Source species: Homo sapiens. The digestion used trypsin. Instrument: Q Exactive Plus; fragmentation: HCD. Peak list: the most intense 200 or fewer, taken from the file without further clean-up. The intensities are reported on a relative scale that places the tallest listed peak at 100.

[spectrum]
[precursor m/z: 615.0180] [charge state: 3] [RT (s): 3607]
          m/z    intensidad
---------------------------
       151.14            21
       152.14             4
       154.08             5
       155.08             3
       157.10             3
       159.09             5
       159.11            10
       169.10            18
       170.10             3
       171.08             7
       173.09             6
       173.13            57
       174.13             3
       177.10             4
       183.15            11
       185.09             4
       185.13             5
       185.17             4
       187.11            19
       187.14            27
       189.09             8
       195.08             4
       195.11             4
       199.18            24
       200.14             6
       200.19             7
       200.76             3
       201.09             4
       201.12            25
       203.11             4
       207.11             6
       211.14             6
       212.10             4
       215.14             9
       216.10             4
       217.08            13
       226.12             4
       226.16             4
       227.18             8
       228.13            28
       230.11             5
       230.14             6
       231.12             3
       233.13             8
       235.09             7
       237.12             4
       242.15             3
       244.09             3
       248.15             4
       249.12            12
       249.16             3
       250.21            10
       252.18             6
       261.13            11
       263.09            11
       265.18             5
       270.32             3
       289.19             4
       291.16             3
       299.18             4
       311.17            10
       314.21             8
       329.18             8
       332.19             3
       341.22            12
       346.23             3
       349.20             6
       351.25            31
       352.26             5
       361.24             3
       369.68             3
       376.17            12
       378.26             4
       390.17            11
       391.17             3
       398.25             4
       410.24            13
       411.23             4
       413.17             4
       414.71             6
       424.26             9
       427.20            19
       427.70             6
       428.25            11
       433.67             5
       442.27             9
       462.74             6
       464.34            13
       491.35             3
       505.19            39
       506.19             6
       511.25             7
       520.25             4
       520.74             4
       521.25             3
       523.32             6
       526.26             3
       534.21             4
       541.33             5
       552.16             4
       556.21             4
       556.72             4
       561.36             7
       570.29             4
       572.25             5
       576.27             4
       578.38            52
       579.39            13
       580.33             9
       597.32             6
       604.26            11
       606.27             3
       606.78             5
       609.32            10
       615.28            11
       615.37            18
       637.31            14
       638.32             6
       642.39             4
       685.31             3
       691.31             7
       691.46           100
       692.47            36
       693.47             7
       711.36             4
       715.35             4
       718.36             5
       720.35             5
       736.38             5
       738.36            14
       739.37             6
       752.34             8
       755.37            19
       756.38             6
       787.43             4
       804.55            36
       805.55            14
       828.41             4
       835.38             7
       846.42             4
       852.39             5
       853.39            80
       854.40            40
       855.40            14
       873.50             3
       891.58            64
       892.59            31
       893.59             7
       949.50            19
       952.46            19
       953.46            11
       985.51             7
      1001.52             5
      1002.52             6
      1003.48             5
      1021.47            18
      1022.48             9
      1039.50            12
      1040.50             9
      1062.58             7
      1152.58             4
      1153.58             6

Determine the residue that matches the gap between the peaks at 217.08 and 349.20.
Peak-to-peak difference 132.12; matches lysine (K) with a SILAC label, residue mass 132.12.

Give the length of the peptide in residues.
16 amino acid residues.

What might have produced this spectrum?
TDK(+4.03)PYEDVSIINITVK(+4.03)
ID confidence: almost certain, 99%
Other contenders: nothing close

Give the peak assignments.
y1	151.14
y2	250.21
y3	351.25
y4	464.34
y5	578.38
y6	691.46
y6²⁺	346.23
y7	804.55
y8	891.58
b2	217.08
b3	349.20
b5	609.32
b6	738.36
b6²⁺	369.68
b7	853.39
b7²⁺	427.20
b8	952.46
b9	1039.50
b9²⁺	520.25
b10	1152.58
y5-NH3	561.36
b4-H2O	428.25
b6-H2O	720.35
b7-H2O	835.38
b9-H2O	1021.47
a2	189.09
int VS-CO	159.11
int VS-H2O	169.10
int SI-CO	173.13
int VS	187.11
int IT-CO	187.14
int II-CO	199.18
int IN-CO	200.14
int SI	201.12
int IT	215.14
int II	227.18
int IN	228.13
int PY-CO	233.13
int DK(+4.03)	248.15
int PY	261.13
int NIT-H2O	311.17
int SII	314.21
int NIT	329.18
int IIN	341.22
int PYE	390.17
int INIT	442.27
int PYED	505.19
int PYEDV	604.26
y1 isotope	152.14
int SI-CO isotope	174.13
int II-CO isotope	200.19
y3 isotope	352.26
int PYE isotope	391.17
b7²⁺ isotope	427.70
int PYED isotope	506.19
y5 isotope	579.39
y6 isotope	692.47
y6 2nd isotope	693.47
y7 isotope	805.55
y8 isotope	892.59
y8 2nd isotope	893.59
b8 isotope	953.46
b9-H2O isotope	1022.48
b9 isotope	1040.50
b10 isotope	1153.58

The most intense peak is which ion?
The peak at m/z 691.46 is assigned to y6, which represents the last 6 residues (INITVK), charge 1+.